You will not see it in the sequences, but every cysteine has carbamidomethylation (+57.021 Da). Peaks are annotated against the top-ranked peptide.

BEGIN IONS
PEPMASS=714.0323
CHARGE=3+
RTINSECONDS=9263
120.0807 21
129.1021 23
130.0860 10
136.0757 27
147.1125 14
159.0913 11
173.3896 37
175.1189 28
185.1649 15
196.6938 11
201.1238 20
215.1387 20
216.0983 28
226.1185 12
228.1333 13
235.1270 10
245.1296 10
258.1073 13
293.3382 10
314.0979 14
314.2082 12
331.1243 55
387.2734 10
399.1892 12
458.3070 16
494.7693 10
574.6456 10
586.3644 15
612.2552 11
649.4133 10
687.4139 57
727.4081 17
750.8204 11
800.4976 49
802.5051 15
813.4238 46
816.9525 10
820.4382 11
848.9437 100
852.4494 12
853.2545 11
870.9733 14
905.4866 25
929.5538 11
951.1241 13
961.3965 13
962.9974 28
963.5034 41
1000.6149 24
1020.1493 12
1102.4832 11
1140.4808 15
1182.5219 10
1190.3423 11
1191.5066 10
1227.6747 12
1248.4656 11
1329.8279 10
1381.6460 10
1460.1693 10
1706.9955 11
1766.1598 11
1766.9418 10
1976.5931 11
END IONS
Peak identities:
ion	m/z
y_1 +R	175.12
y_3 +IV	387.27
y_4 +A	458.31
y_5 +Q	586.36
y_6 +T	687.41
y_7 +L	800.50
y_9 +TV	1000.61
y_16++	813.42
y_17++ +A	848.94
y_18++ +I	905.49
y_19++ +D	963.00
b_2 +TN	216.10
b_3 +D	331.12
b_12	1140.48
b_3-NH3	314.10
internal-TV	201.12
internal-LT	215.14
internal-TVL	314.21
y_19++ isotope	963.50
Peptide: TNDIAGDGTTTATVLTQAIVR + a sodium ion in place of a proton (+21.982 Da) (site open) (prob. 0.90)
Measured neutral mass: 2139.075 Da

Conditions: Sample details: organism: human gut microbiota; material: fecal microbes (stool). Proteins were subjected to digestion with trypsin. The mass spectrometer used was Orbitrap Fusion, with HCD as the fragmentation method.